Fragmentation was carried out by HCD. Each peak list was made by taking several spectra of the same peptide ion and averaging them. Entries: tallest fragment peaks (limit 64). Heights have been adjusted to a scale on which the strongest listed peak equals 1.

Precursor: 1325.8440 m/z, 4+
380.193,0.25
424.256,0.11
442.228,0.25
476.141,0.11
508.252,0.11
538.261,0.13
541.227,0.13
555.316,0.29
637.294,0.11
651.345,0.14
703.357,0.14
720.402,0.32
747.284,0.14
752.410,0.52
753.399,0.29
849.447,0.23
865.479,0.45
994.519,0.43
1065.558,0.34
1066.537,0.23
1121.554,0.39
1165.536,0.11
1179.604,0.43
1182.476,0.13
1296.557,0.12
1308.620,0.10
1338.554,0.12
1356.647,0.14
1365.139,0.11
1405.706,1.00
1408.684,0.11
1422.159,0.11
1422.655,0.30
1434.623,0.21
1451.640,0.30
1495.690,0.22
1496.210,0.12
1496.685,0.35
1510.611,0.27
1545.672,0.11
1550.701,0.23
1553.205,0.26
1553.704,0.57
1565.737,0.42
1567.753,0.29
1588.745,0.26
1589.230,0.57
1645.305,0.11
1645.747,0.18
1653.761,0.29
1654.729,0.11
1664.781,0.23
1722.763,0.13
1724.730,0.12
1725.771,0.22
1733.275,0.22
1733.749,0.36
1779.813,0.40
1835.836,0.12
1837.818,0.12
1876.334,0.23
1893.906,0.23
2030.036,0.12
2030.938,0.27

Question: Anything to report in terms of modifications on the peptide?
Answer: Yes - carbamidomethylation on C19 and carbamidomethylation on C35.

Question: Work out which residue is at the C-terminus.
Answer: Arginine, written R.

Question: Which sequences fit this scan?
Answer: LVPNPAQEDSNNDGVGDIC(+57.02)EADFDQDQVIDHIDVC(+57.02)PENAEITLTDFR
Estimated confidence: firm

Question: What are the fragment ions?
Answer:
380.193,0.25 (internal-PNPA)
424.256,0.11 (b4)
442.228,0.25 (none)
476.141,0.11 (internal-C(+57.02)EAD)
508.252,0.11 (internal-PNPAQ)
538.261,0.13 (y4)
541.227,0.13 (internal-PAQED)
555.316,0.29 (none)
637.294,0.11 (internal-PNPAQE)
651.345,0.14 (y5)
703.357,0.14 (y12²⁺)
720.402,0.32 (b7)
747.284,0.14 (none)
752.410,0.52 (y6)
753.399,0.29 (none)
849.447,0.23 (b8)
865.479,0.45 (y7)
994.519,0.43 (y8)
1065.558,0.34 (y9)
1066.537,0.23 (none)
1121.554,0.39 (none)
1165.536,0.11 (b11)
1179.604,0.43 (y10)
1182.476,0.13 (none)
1296.557,0.12 (none)
1308.620,0.10 (y11)
1338.554,0.12 (none)
1356.647,0.14 (none)
1365.139,0.11 (none)
1405.706,1.00 (y12)
1408.684,0.11 (none)
1422.159,0.11 (y24²⁺)
1422.655,0.30 (y24²⁺ 13C)
1434.623,0.21 (b14-NH3)
1451.640,0.30 (b14)
1495.690,0.22 (y25²⁺)
1496.210,0.12 (y25²⁺ 13C)
1496.685,0.35 (none)
1510.611,0.27 (none)
1545.672,0.11 (none)
1550.701,0.23 (b15)
1553.205,0.26 (y26²⁺)
1553.704,0.57 (y26²⁺ 13C)
1565.737,0.42 (y13)
1567.753,0.29 (none)
1588.745,0.26 (y27²⁺)
1589.230,0.57 (y27²⁺ 13C)
1645.305,0.11 (none)
1645.747,0.18 (none)
1653.761,0.29 (none)
1654.729,0.11 (none)
1664.781,0.23 (y14)
1722.763,0.13 (b17)
1724.730,0.12 (y29-NH3²⁺)
1725.771,0.22 (none)
1733.275,0.22 (y29²⁺)
1733.749,0.36 (y29²⁺ 13C)
1779.813,0.40 (y15)
1835.836,0.12 (b18)
1837.818,0.12 (none)
1876.334,0.23 (none)
1893.906,0.23 (none)
2030.036,0.12 (none)
2030.938,0.27 (none)

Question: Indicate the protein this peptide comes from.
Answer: Thrombospondin-4 (Thbs4, Q9Z1T2), residues 687 to 733.

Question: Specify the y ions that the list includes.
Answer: y4, y5, y6, y7, y8, y9, y10, y11, y12, y13, y14, y15, y24, y25, y26, y27 and y29.

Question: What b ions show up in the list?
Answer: b4, b7, b8, b11, b14, b15, b17 and b18.

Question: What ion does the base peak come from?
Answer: m/z: 1405.706 | Ion: y12 | Description: the last 12 residues (PENAEITLTDFR), charge 1+